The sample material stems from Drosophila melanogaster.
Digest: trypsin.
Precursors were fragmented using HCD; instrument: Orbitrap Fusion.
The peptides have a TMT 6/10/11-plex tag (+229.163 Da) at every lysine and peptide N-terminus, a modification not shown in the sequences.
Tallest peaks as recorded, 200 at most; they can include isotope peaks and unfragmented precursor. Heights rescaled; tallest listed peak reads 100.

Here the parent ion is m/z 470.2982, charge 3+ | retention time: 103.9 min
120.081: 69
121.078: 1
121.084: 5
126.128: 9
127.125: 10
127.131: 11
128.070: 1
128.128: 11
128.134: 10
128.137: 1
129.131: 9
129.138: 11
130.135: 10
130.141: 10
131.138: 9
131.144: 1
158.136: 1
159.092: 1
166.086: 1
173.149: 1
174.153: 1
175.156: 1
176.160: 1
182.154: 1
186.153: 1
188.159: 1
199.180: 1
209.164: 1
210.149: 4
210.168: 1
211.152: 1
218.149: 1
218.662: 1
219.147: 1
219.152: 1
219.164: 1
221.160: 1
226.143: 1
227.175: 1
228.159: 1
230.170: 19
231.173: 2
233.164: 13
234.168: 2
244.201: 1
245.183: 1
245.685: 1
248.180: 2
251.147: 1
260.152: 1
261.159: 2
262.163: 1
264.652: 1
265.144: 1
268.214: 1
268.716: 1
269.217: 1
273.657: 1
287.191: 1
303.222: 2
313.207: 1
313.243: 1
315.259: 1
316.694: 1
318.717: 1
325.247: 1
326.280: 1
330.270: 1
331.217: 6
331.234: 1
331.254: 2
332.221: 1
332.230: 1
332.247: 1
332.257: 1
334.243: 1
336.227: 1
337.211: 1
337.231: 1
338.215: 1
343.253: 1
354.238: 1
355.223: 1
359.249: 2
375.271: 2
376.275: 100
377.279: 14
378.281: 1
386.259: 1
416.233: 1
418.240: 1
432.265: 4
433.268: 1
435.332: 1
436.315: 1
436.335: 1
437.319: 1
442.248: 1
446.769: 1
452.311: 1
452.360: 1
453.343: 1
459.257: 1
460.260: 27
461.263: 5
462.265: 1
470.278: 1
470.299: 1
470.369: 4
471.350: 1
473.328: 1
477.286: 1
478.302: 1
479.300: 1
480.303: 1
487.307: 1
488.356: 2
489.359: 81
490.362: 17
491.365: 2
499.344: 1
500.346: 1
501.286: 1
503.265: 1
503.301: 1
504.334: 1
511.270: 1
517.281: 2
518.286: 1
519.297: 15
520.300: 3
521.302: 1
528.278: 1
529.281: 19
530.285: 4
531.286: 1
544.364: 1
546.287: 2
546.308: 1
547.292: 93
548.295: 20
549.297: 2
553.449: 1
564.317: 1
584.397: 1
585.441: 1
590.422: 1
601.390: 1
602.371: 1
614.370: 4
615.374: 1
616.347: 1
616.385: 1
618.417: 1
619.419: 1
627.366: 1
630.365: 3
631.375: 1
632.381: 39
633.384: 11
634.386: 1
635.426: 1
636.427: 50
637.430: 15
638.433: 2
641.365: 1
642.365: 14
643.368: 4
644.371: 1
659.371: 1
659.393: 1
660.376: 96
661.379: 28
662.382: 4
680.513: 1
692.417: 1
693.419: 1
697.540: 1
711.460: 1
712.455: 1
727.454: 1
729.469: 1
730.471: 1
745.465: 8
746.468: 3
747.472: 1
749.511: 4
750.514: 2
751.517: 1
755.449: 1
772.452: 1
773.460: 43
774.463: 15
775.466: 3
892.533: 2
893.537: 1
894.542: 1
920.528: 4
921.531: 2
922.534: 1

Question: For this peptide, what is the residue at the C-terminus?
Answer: Residue: lysine (K).

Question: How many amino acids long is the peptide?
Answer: Length: 8 residues.

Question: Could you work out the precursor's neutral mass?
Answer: It comes to 1407.873 Da, via (m/z − 1.00728) × 3.

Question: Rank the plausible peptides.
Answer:
1. TESLLFLK (prob. 0.99)

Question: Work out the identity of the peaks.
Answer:
376.275	y1
489.359	y2
245.183	y2++
636.427	y3
318.717	y3++
749.511	y4
331.217	b1
460.260	b2
547.292	b3
660.376	b4
773.460	b5
920.528	b6
359.249	y1-NH3
471.350	y2-H2O
618.417	y3-H2O
442.248	b2-H2O
529.281	b3-H2O
642.365	b4-H2O
755.449	b5-H2O
303.222	a1
432.265	a2
519.297	a3
632.381	a4
745.465	a5
892.533	a6
470.299	precursor+++
199.180	LL-CO internal
227.175	LL internal
233.164	LF-CO internal
261.159	LF internal
120.081	Imm-F
230.170	tag ion
126.128	reporter ion
127.125	reporter ion
127.131	reporter ion
128.128	reporter ion
128.134	reporter ion
128.137	reporter ion
129.131	reporter ion
129.138	reporter ion
130.135	reporter ion
130.141	reporter ion
131.138	reporter ion
131.144	reporter ion
121.084	Imm-F M+1
231.173	tag ion M+1
234.168	LF-CO internal M+1
245.685	y2++ M+1
262.163	LF internal M+1
332.221	b1 M+1
377.279	y1 M+1
378.281	y1 M+2
433.268	a2 M+1
461.263	b2 M+1
462.265	b2 M+2
490.362	y2 M+1
491.365	y2 M+2
520.300	a3 M+1
521.302	a3 M+2
530.285	b3-H2O M+1
531.286	b3-H2O M+2
548.295	b3 M+1
549.297	b3 M+2
619.419	y3-H2O M+1
633.384	a4 M+1
634.386	a4 M+2
637.430	y3 M+1
638.433	y3 M+2
643.368	b4-H2O M+1
644.371	b4-H2O M+2
661.379	b4 M+1
662.382	b4 M+2
746.468	a5 M+1
747.472	a5 M+2
750.514	y4 M+1
751.517	y4 M+2
774.463	b5 M+1
775.466	b5 M+2
893.537	a6 M+1
894.542	a6 M+2
921.531	b6 M+1
922.534	b6 M+2

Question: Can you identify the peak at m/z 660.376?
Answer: That's b4 at m/z 660.376, in other words the first 4 residues (TESL), charge 1+.

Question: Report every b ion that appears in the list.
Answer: b1, b2, b3, b4, b5 and b6.

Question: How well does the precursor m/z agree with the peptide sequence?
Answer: The calculated value is m/z 470.2987, and the resulting error is -1.1 ppm.